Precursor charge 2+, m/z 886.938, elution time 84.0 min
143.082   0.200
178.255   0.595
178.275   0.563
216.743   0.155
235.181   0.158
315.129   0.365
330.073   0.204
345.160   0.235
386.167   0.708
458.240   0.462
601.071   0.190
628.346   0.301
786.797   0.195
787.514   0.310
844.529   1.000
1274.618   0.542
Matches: {"(carb)-VGDAIPSVEVFEGEPGK": "35%"}
Observed mass: 1771.861 Da
Ion assignments: 143.082 b1, 315.129 b3, 386.167 b4, 1274.618 y12

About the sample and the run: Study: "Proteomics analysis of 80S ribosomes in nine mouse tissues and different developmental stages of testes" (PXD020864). The sample comes from Mus musculus. Cleaved with trypsin. MS2 spectra: HCD, acquired on Orbitrap Fusion Lumos.